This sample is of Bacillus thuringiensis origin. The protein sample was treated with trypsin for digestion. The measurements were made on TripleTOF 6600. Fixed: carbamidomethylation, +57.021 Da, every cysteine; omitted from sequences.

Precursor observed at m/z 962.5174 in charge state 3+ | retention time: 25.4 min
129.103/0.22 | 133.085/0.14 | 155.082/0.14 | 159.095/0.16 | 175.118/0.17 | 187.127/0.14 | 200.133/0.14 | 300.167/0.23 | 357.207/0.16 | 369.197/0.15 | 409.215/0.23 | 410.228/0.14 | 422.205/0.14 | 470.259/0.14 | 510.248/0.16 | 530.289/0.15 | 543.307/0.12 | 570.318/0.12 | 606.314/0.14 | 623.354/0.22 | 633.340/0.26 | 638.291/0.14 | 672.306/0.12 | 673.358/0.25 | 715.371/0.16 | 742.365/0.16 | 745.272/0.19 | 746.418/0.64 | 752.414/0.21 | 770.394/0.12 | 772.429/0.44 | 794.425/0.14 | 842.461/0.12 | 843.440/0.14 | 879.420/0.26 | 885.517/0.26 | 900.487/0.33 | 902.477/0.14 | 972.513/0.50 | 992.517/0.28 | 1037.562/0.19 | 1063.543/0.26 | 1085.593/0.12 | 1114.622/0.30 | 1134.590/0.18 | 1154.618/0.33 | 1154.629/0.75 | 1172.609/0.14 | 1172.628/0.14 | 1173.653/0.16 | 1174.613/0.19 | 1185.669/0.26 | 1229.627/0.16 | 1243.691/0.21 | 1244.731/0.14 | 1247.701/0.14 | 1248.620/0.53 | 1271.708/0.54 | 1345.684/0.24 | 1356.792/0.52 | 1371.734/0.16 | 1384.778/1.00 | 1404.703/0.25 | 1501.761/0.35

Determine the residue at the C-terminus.
That is arginine (R).

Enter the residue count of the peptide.
Length: 26 residues.

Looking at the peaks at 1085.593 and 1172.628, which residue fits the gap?
The difference is 87.035, which corresponds to serine (S), residue mass 87.032.

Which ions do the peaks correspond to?
175.118: y1 | 543.307: b9 2+ | 633.340: b5 | 746.418: b6 | 879.420: y7 | 972.513: b8 | 992.517: y8 | 1063.543: y9 | 1085.593: b9 | 1134.590: y10 | 1154.618: b10-H2O | 1172.628: b10 | 1248.620: y11 | 1271.708: b11 | 1356.792: a12 | 1384.778: b12 | 1404.703: y13 | 1501.761: y14

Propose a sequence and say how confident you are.
1. IREAYLPELSVIPGVNAAIFEELEGR (confidence 0.99)

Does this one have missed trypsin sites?
1 skipped, after R2.

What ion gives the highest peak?
The signal at m/z 1384.778 is annotated b12: the first 12 residues (IREAYLPELSVI), charge 1+.

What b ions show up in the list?
b5, b6, b8, b9, b10, b11 and b12.